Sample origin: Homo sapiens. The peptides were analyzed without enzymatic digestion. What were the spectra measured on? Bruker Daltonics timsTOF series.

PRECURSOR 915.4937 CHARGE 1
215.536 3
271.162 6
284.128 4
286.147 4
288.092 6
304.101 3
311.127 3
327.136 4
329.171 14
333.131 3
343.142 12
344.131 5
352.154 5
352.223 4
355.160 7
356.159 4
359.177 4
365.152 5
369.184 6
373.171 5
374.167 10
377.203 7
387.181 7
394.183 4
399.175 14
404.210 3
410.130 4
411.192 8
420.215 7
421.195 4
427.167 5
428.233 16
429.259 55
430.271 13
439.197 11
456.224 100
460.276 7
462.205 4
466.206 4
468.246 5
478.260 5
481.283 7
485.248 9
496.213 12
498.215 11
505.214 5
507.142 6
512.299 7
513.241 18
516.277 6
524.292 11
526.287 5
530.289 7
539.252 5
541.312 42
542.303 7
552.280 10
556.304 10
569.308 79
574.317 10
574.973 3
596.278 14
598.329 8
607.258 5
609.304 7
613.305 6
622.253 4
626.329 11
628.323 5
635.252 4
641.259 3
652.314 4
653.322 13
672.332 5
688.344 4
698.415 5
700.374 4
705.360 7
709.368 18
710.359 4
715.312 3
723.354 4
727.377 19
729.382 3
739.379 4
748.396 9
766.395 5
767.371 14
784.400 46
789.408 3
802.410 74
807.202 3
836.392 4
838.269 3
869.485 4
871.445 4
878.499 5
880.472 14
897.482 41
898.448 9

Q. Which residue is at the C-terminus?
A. Leucine or isoleucine [L/I].

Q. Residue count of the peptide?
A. It has 9 residues.

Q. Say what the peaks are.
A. 460.276 (y5) | 574.317 (y6 +N) | 705.360 (y7 +M) | 802.410 (y8 +P) | 456.224 (b4) | 569.308 (b5 +I) | 626.329 (b6 +G) | 727.377 (b7 +T) | 784.400 (b8 +G) | 556.304 (y6-18) | 439.197 (b4-17) | 552.280 (b5-17) | 609.304 (b6-17) | 709.368 (b7-18) | 710.359 (b7-17) | 766.395 (b8-18) | 767.371 (b8-17) | 428.233 (a4) | 541.312 (a5) | 598.329 (a6) | 897.482 (precursor-18) | 343.142 (internal PMN) | 359.177 (internal MNI) | 513.241 (internal PMNIG)

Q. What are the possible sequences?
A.
  IPMNIGTGL, 99%

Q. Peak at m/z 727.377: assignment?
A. The m/z 727.377 peak is b7, meaning the first 7 residues (IPMNIGT), charge 1+.

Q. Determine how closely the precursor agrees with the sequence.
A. Against the calculated m/z of 915.4968, the error is -3.4 ppm.

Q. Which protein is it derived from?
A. DNA-directed RNA polymerase III subunit RPC1 (POLR3A, O14802), residues 1351 to 1359.

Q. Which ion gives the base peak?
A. Peak at m/z 456.224, assigned b4: the first 4 residues (IPMN), charge 1+.